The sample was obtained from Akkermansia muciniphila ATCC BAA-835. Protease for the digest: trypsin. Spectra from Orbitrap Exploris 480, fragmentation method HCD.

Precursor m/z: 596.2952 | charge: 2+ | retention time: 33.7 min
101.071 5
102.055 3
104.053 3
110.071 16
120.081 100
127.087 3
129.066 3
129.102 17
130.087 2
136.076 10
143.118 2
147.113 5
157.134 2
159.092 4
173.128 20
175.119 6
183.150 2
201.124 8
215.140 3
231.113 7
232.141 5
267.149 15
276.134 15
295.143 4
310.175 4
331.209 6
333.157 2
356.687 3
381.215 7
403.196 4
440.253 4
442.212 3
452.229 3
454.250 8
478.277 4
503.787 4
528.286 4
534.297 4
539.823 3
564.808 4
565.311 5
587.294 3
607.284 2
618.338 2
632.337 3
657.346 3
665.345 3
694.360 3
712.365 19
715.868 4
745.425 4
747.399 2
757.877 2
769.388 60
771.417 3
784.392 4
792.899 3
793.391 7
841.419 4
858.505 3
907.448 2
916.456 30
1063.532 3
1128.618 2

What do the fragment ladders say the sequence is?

The 2+ precursor ion, m/z 596.2952, has neutral mass 1190.576 Da.

y ions read from the C-terminal end; the starting point is water plus a proton (19.018):
y1 147.113: +128.095 = K
y2 310.175: +163.062 = Y
y3 381.215: +71.040 = A
y4 528.286: +147.071 = F
y6 712.365: +184.079 = a gap that fits P + S (order open)
y7 769.388: +57.023 = G
y8 916.456: +147.068 = F
y9 1063.532: +147.076 = F
Subtracting the last y ion from MH+: 128.05 = a gap that fits Q, or A + G (order open)

b ions in order from the N-terminus, measured from a proton (1.007):
b? 129.066: +128.059 = a gap that fits Q, or A + G (order open)
b? 276.134: +147.068 = F

Sequence with mass gaps: (128.059 Da)FFG(184.079 Da)FAYK.

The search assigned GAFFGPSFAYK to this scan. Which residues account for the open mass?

The gap of 128.059 is GA, calculated 128.059.
The gap of 184.079 is PS, calculated 184.085.
Calculated mass 1190.576 Da; observed 1190.576 Da.

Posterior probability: 99%
What each peak is: 147.113: y1 +K, 310.175: y2 +Y, 381.215: y3 +A, 528.286: y4 +F, 712.365: y6 +PS, 356.687: y6++, 769.388: y7 +G, 916.456: y8 +F, 1063.532: y9 +F, 129.066: b2 +GA, 276.134: b3 +F, 129.102: y1-H2O, 130.087: y1-NH3, 694.360: y6-H2O, 101.071: a2, 587.294: p-H2O++, 267.149: FF-CO internal, 295.143: FF internal, 403.196: PSFA internal, 120.081: F immonium, 136.076: Y immonium